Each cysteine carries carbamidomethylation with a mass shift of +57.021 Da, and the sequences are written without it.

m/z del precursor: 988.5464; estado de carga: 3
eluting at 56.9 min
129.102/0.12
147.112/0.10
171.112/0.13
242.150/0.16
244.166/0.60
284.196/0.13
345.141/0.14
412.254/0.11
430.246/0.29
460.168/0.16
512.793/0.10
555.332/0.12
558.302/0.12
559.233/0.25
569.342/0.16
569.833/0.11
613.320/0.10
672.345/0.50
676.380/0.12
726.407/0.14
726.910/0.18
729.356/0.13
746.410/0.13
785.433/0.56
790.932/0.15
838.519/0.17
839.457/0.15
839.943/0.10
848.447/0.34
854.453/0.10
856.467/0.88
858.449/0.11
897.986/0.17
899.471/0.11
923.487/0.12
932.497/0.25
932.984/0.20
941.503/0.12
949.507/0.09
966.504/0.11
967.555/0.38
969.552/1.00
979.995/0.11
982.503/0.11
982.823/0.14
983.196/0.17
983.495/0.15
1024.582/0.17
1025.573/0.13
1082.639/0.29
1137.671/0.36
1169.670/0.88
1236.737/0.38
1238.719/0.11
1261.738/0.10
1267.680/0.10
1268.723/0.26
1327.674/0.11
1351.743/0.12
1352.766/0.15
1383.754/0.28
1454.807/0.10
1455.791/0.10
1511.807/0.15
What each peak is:
  147.112 y1 +K
  244.166 y2 +P
  430.246 y3 +W
  558.302 y4 +Q
  672.345 y5 +N
  785.433 y6 +L
  856.467 y7 +A
  969.552 y8 +I
  1082.639 y9 +I
  1169.670 y10 +S
  1268.723 y11 +V
  1383.754 y12 +D
  1454.807 y13 +A
  1511.807 y14 +G
  171.112 b2 +AV
  284.196 b3 +I
  412.254 b4 +Q
  838.519 b8
  967.555 b9 +E
  1024.582 b10 +G
  512.793 b10 2+
  1137.671 b11 +L
  569.342 b11 2+
  1236.737 b12 +V
  1351.743 b13 +D
  676.380 b13 2+
  726.910 b14 2+ +T
  790.932 b16 2+ +GA
  848.447 b17 2+ +D
  897.986 b18 2+ +V
  941.503 b19 2+ +S
  1267.680 b25 2+
  129.102 y1-H2O
  839.457 y7-NH3
  746.410 b15-H2O 2+
  839.943 b17-NH3 2+
  932.497 b19-H2O 2+
  932.984 b19-NH3 2+
  242.150 int. IQ
  345.141 int. DTGA
Sequence: AVIQGKQLEGLVDTGADVSIIALNQWPK
Conf.: very strong, 99%
Mods: none
Chemical formula: C133H219N35O41
Mass error: +1.6 ppm
Share of listed intensity explained: 78%
Precursor neutral mass: 2962.617 Da
Order not shown by the fragments: A1-V2, G5-L8

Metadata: Sample details: run type: standard. Fragmentation type: HCD. The sample consists of synthetic peptides.